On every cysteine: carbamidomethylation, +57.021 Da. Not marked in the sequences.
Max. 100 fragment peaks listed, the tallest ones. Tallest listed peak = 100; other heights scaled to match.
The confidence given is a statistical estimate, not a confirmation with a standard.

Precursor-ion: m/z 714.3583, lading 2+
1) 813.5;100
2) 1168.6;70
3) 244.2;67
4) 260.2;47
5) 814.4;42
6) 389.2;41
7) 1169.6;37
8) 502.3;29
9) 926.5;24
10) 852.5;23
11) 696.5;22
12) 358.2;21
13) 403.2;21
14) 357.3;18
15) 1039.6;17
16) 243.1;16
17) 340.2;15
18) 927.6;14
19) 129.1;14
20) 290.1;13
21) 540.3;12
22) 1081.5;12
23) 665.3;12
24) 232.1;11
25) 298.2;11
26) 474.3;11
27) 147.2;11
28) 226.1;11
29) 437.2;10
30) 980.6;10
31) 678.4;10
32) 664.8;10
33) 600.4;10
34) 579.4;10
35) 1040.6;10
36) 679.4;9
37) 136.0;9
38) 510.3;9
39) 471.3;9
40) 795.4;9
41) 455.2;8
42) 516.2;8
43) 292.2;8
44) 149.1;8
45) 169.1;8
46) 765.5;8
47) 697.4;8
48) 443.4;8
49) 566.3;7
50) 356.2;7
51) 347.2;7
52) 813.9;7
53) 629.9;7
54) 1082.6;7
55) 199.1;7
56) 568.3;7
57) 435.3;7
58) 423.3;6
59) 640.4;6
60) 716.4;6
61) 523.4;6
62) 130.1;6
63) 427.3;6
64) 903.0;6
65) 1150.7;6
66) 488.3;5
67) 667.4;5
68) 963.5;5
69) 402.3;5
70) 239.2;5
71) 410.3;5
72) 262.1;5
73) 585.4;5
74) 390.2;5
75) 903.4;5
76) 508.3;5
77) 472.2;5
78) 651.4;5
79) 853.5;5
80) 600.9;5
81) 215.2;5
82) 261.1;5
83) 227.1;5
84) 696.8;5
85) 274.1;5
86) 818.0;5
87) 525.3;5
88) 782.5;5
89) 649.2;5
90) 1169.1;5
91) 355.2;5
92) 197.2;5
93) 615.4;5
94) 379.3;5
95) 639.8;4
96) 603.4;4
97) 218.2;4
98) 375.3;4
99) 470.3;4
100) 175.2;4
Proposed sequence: VCEIIPHAEMTK
P(correct): 0.99
Precursor error: +5.0 ppm | Matched intensity: 38% | Cleavages seen: 10 of 11 | Protein match: Aminotransferase class-III (Nmar_0148, A9A1S7) | Precursor neutral mass: 1426.702 Da | Residues whose order the peaks leave open: M10-T11
Annotation: 813.5 -> y7 | 1168.6 -> y10 | 260.2 -> b2 | 389.2 -> b3 | 502.3 -> b4 | 926.5 -> y8 | 1039.6 -> y9 | 927.6 -> y8 13C | 129.1 -> y1-H2O | 232.1 -> a2 | 474.3 -> a4 | 147.2 -> y1 | 664.8 -> y11^2+ | 579.4 -> y5 | 1040.6 -> y9 13C | 795.4 -> y7-H2O | 716.4 -> y6 | 1150.7 -> y10-H2O | 390.2 -> b3 13C | 508.3 -> y4 | 615.4 -> b5 | 379.3 -> y3

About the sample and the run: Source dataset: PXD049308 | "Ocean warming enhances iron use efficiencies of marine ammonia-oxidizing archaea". The sample material stems from Nitrosopumilus maritimus SCM1. Conditions of this sample: strain: SCM1; material: whole cells; medium: trace metal clean medium with 1 mM ammonia. The digesting enzyme was trypsin. Data acquired on Orbitrap Fusion. Fragment m/z values are accurate only to about 0.5.